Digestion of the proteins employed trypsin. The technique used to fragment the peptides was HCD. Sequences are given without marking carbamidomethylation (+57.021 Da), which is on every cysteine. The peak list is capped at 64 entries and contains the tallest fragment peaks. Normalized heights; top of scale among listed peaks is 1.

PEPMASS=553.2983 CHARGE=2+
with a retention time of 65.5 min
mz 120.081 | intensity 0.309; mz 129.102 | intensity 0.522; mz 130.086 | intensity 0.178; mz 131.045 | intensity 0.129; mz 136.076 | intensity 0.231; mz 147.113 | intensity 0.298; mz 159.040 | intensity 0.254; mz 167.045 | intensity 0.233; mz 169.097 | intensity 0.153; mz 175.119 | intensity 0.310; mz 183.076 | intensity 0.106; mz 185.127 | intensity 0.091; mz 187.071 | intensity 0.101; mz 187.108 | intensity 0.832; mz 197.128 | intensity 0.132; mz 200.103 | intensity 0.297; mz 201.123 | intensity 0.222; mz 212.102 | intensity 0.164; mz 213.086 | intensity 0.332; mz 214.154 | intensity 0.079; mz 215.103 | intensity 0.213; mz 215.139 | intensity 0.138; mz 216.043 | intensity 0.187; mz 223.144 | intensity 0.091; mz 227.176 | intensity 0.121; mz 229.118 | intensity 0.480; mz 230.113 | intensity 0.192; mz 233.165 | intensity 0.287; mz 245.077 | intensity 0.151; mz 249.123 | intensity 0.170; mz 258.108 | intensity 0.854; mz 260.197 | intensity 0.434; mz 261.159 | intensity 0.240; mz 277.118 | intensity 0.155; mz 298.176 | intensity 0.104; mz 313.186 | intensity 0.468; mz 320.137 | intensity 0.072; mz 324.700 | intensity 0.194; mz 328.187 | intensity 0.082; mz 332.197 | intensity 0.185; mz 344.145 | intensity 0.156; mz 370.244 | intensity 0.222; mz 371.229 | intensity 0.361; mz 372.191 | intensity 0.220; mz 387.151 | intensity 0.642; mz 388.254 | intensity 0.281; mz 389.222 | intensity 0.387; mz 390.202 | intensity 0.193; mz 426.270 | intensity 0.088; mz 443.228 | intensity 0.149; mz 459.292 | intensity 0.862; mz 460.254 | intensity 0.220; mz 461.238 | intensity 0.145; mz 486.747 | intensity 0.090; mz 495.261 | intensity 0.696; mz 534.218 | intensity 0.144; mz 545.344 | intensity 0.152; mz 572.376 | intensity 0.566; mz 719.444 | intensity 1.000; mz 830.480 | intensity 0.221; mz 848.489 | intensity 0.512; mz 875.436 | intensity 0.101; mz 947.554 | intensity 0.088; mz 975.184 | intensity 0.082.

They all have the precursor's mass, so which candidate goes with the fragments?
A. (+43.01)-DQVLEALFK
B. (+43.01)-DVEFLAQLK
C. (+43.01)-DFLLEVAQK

B, which is (+43.01)-DVEFLAQLK. b and y ions matched in the spectrum: 3 for A, 12 for B and 4 for C.

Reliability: 0.99
Peak assignments: [(147.113, "y1"), (260.197, "y2"), (388.254, "y3"), (459.292, "y4"), (572.376, "y5"), (719.444, "y6"), (848.489, "y7"), (947.554, "y8"), (159.040, "b1"), (258.108, "b2"), (387.151, "b3"), (534.218, "b4"), (129.102, "y1-H2O"), (130.086, "y1-NH3"), (370.244, "y3-H2O"), (371.229, "y3-NH3"), (830.480, "y7-H2O"), (131.045, "a1"), (230.113, "a2"), (185.127, "int(LA)"), (200.103, "int(AQ)"), (201.123, "int(VE-CO)"), (229.118, "int(VE)"), (233.165, "int(FL-CO)"), (249.123, "int(EF-CO)"), (261.159, "int(FL)"), (277.118, "int(EF)"), (313.186, "int(LAQ)"), (332.197, "int(FLA)"), (372.191, "int(EFL-H2O)"), (390.202, "int(EFL)"), (426.270, "int(LAQL)"), (460.254, "int(FLAQ)"), (461.238, "int(EFLA)"), (120.081, "Imm-F")]